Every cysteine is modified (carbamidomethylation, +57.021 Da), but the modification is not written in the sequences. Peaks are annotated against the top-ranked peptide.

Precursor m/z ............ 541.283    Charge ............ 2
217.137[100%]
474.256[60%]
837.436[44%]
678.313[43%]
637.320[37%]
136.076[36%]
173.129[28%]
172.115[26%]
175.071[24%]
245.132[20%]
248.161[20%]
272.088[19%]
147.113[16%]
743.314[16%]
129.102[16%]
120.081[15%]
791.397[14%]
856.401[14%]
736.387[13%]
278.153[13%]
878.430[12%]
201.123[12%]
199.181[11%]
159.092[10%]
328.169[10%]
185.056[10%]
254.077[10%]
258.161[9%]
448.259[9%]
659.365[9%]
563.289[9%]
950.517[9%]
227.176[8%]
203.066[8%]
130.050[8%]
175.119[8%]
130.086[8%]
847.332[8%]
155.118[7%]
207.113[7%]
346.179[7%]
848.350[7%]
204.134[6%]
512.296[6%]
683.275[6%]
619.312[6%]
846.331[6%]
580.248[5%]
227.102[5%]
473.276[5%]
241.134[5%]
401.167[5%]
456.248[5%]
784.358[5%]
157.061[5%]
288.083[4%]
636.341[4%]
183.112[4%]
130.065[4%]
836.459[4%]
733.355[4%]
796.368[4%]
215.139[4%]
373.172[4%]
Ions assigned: y1 +K 147.113 | y2 +T 248.161 | y4 +PQ(+0.98) 474.256 | y5 +Y 637.320 | y6 +V 736.387 | y7 +T 837.436 | y8 +L 950.517 | b2 +ML 245.132 | b3 +T 346.179 | y1-H2O 129.102 | y1-NH3 130.086 | y4-H2O 456.248 | y5-H2O 619.312 | b3-H2O 328.169 | a2 217.137 | int TV-CO 173.129 | int TV-H2O 183.112 | int TV 201.123 | int LT 215.139 | int PQ(+0.98) 227.102 | imm(Y) 136.076
Assignment: MLTVYPQ(+0.98)TK (confidence 0.98)
Modifications: deamidation on Q7
Formula: C49H80N10O15S
Share of listed intensity explained: 53%
Neutral mass: 1080.551 Da
Stretches of unproven order: P6-Q7

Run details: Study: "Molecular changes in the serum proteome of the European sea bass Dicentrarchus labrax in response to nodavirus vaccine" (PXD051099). Taxonomy: Dicentrarchus labrax. The sample: material: blood serum. Protein cleavage by trypsin. Spectra from Orbitrap Exploris 480.